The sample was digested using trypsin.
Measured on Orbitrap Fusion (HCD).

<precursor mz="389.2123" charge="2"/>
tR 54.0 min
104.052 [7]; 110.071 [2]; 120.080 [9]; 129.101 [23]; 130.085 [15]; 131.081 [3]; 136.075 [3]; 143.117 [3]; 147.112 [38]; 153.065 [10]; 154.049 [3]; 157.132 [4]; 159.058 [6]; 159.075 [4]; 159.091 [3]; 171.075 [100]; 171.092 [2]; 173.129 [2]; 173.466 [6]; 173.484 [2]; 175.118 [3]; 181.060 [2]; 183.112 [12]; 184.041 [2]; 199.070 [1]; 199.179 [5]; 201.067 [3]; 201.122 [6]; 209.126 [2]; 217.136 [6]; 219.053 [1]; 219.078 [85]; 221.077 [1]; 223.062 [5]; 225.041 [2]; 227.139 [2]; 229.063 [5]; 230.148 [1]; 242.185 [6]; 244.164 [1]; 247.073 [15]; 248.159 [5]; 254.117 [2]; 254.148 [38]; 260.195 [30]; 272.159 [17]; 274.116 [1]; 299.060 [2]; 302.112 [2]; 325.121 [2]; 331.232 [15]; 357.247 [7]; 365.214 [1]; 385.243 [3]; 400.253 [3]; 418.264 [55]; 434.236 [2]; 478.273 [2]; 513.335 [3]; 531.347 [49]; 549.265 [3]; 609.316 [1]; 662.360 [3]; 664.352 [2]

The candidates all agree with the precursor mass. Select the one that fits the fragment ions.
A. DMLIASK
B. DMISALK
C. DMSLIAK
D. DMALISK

Candidate B, DMISALK.

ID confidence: very strong, 98%
Explained peaks: 104.052 immonium M, 129.101 y1-H2O, 130.085 y1-NH3, 131.081 int(SA-CO), 147.112 y1, 159.075 int(SA), 201.122 y4-NH3++, 219.078 a2, 229.063 b2-H2O, 242.185 y2-H2O, 247.073 b2, 254.148 int(ISA-H2O), 260.195 y2, 272.159 int(ISA), 331.232 y3, 385.243 int(ISAL), 400.253 y4-H2O, 418.264 y4, 513.335 y5-H2O, 531.347 y5